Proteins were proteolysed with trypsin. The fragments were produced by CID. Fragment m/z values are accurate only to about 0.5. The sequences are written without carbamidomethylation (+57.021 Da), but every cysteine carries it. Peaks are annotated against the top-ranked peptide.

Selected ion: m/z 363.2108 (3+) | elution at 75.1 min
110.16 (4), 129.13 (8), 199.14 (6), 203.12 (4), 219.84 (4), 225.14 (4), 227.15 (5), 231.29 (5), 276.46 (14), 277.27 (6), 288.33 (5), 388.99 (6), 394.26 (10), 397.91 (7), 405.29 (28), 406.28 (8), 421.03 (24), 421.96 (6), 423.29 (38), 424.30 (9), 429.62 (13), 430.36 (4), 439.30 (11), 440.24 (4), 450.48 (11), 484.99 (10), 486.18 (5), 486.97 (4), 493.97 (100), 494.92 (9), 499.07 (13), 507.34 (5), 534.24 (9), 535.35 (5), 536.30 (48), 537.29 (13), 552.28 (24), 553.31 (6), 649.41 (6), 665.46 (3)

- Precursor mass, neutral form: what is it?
  1086.611 Da, i.e. (m/z − 1.00728) × 3.

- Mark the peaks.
  423.29	y_3
536.30	y_4
649.41	y_5
450.48	y_7++
493.97	y_8++
439.30	b_4
552.28	b_5
665.46	b_6
397.91	b_7++
129.13	y_1-H2O
405.29	y_3-H2O
484.99	y_8-H2O++
534.24	b_5-H2O
110.16	H immonium
424.30	y_3 13C
440.24	b_4 13C
537.29	y_4 13C
553.31	b_5 13C

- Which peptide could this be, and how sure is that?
  TSHILIEFK
Match confidence: secure

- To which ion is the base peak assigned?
  The m/z 493.97 peak is y_8++, meaning the last 8 residues (SHILIEFK), charge 2+.

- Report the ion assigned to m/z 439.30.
  The signal at m/z 439.30 corresponds to b_4, namely the first 4 residues (TSHI), charge 1+.